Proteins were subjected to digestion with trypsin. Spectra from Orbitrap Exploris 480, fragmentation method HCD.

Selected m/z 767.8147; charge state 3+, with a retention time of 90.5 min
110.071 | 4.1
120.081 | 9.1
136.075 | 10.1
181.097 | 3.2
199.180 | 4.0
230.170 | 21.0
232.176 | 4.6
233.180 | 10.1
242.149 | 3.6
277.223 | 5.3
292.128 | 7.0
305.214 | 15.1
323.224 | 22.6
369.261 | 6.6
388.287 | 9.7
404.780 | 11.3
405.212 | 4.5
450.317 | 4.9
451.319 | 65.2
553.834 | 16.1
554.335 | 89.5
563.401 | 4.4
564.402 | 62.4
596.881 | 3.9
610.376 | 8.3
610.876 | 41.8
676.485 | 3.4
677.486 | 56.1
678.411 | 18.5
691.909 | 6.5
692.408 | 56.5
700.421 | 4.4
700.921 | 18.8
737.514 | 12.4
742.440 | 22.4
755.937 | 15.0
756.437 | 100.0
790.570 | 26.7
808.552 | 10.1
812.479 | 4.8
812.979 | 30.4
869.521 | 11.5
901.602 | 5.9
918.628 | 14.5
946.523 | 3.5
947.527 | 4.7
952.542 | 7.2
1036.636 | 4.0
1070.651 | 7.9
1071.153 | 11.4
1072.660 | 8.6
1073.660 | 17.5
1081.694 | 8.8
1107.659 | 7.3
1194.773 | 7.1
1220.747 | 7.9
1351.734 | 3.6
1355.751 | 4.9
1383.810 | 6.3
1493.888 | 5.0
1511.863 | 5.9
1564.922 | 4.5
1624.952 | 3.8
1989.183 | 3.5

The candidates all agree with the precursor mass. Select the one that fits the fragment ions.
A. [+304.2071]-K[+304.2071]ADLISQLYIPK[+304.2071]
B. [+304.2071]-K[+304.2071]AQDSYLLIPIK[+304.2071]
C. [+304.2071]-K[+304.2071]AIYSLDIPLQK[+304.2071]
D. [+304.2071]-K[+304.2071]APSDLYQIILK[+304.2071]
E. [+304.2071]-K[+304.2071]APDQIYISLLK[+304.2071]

D, [+304.2071]-K[+304.2071]APSDLYQIILK[+304.2071].

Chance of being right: 99%
What each peak is: 756.437 (b8^2) | 554.335 (b5^2) | 451.319 (y1) | 564.402 (y2) | 692.408 (b7^2) | 677.486 (y3) | 610.876 (b6^2) | 812.979 (b9^2) | 790.570 (y4) | 305.214 (cleaved tag) | 918.628 (y5) | 737.514 (b1) | 869.521 (b10^2) | 404.780 (b2^2) | 808.552 (b2) | 136.075 (immonium Y) | 1081.694 (y6) | 1220.747 (b6) | 1107.659 (b5) | 1194.773 (y7) | 292.128 (int YQ) | 369.261 (b1^2) | 1383.810 (b7) | 1511.863 (b8) | 901.602 (y5-NH3) | 1493.888 (y10) | 1564.922 (y11) | 405.212 (int LYQ) | 1624.952 (b9) | 242.149 (int QI)